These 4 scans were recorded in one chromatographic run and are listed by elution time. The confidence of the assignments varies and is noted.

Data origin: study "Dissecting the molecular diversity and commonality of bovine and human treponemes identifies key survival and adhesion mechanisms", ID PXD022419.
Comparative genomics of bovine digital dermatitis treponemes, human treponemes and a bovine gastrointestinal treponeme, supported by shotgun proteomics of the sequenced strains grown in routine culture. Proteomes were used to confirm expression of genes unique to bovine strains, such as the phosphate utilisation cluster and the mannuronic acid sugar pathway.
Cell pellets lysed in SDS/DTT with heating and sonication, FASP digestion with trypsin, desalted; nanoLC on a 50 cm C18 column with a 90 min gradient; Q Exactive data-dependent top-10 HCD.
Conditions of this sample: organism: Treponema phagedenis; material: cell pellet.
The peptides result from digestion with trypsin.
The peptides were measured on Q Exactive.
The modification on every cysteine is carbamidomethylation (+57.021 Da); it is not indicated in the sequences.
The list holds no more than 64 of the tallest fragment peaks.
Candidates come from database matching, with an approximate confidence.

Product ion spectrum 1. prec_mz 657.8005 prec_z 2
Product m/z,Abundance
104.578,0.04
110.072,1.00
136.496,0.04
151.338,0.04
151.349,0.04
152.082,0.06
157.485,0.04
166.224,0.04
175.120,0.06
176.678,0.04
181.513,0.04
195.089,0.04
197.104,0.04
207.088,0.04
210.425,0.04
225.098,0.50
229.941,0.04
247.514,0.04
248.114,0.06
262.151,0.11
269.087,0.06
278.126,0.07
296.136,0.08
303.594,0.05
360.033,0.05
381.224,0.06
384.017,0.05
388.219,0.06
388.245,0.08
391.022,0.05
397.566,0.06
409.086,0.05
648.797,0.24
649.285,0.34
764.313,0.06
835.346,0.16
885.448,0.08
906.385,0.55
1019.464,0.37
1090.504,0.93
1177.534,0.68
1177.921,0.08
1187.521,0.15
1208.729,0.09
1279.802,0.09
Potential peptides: no peptide assigned

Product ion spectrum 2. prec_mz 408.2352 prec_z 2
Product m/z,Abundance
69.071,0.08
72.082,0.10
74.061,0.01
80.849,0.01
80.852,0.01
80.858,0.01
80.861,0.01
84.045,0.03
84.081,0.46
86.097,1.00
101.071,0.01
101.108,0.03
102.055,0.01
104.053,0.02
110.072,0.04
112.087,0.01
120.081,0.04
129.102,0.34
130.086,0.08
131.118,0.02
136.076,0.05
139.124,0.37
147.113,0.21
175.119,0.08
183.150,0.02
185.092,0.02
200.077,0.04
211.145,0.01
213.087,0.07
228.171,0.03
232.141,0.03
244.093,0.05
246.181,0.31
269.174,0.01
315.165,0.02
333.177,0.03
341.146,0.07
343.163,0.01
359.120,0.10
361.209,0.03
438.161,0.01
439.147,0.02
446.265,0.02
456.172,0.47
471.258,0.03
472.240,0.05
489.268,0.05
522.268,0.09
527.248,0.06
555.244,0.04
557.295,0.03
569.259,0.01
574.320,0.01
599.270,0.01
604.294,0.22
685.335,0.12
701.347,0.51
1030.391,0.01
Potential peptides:
1) IQQIGEK (confidence 60%)
Annotated peaks: E-H2O immonium 84.045 | K-NH3 immonium 84.081 | L/I immonium 86.097 | Q immonium 101.071 | K immonium 101.108 | E immonium 102.055 | y1-H2O 129.102 | y1-NH3 130.086 | y1 147.113 | y3-H2O 315.165 | y3 333.177 | y4 446.265 | y5-NH3 557.295 | y5 574.320
Probable second peptide in the scan: IPDQDVK (2+, m/z 407.72): b2 211.145 | y2 246.181 | y3 361.209 | y4 489.268 | b5 569.259 | y5 604.294 | y6 701.347

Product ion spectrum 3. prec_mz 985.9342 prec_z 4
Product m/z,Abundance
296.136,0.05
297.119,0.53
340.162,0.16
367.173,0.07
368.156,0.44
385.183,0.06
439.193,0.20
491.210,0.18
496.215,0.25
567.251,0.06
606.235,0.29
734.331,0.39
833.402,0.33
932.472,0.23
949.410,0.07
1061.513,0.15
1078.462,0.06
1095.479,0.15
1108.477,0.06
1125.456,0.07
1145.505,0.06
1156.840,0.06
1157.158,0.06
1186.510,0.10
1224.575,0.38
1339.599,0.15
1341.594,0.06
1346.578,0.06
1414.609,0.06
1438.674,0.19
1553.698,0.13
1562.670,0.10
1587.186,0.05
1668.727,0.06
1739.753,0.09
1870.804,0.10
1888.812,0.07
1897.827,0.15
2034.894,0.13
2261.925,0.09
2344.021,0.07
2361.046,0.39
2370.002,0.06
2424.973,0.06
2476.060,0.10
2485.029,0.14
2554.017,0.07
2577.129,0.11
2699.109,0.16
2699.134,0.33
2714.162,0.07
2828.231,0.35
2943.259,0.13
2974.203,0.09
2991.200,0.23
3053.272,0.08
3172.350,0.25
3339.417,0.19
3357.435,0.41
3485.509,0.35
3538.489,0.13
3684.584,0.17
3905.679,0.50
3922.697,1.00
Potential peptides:
1) QQGAAGAGQTQDGGHTDAGPTHGTADDVDYEVVKDNDDK (confidence 99%)
Annotated peaks: b3-H2O 296.136 | b3-NH3 297.119 | b4-H2O 367.173 | b4-NH3 368.156 | b4 385.183 | b5-NH3 439.193 | y4 491.210 | b6-NH3 496.215 | b7-NH3 567.251 | y5 606.235 | y6 734.331 | y7 833.402 | y8 932.472 | y17^2 949.410 | y9 1061.513 | b12-H2O 1095.479 | y20-NH3^2 1108.477 | y21^2 1145.505 | y10 1224.575 | y11 1339.599 | b15-H2O 1346.578 | y27^2 1414.609 | y12 1438.674 | y13 1553.698 | b17-H2O 1562.670 | y14 1668.727 | y15 1739.753 | b21-H2O 1888.812 | y17 1897.827 | y18 2034.894 | y22-NH3 2344.021 | y22 2361.046 | b26-H2O 2370.002 | y23 2476.060 | b27-H2O 2485.029 | y24 2577.129 | b29-H2O 2699.134 | y25 2714.162 | y27 2828.231 | y28 2943.259 | b31-H2O 2991.200 | y29-H2O 3053.272 | y30 3172.350 | y32-H2O 3339.417 | y32 3357.435 | y34 3485.509 | y35-H2O 3538.489 | y37 3684.584

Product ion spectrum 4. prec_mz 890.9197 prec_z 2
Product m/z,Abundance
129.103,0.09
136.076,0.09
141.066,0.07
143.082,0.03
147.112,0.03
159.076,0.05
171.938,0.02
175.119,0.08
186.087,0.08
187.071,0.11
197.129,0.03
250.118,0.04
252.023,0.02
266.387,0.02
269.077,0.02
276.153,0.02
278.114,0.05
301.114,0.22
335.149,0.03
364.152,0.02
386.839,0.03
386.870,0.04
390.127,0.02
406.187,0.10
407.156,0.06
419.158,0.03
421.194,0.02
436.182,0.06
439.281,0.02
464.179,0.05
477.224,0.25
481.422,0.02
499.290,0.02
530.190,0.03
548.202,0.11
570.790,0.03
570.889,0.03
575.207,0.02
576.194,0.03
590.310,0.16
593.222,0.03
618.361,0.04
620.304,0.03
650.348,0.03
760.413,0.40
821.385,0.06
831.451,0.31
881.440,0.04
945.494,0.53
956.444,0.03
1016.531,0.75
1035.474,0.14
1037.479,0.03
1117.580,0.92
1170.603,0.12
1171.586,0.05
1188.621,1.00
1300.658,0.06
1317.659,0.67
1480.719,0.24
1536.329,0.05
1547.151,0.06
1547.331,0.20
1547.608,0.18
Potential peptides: not identified